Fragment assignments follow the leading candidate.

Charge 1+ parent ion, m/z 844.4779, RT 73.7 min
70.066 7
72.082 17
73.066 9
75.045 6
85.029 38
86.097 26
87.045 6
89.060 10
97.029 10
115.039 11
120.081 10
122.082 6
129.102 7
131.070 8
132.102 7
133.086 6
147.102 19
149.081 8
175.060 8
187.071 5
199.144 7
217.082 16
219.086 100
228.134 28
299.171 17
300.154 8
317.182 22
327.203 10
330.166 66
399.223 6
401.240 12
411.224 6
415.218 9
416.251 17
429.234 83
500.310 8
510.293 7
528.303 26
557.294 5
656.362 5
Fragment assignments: 132.102: y1 +L, 317.182: y3 +QG, 416.251: y4 +V, 217.082: b2 +SE, 330.166: b3 +I, 429.234: b4 +V, 528.303: b5 +V, 656.362: b6 +Q, 299.171: y3-H2O, 399.223: y4-NH3, 411.224: b4-H2O, 510.293: b5-H2O, 401.240: a4, 500.310: a5, 199.144: internal-VV, 228.134: internal-VQ, 327.203: internal-VVQ, 72.082: imm V, 86.097: imm L/I
Suggested sequence: SEIVVQGL
Confidence: 99%
PTMs: none; Calculated monoisotopic mass: 843.4702 Da; Precursor error: +0.5 ppm; Explained intensity: 57%; Backbone bonds with an ion: 6 of 7; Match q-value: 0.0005; Taxon: Homo sapiens; Observed mass: 843.471 Da; Order not fixed by the main ion series: S1-E2

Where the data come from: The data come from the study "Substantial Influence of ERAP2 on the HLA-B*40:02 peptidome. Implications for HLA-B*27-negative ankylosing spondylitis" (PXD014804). organism=Homo sapiens. Peptides analyzed as is, no protease digest. Fragmentation was carried out by HCD, with Q Exactive as the instrument.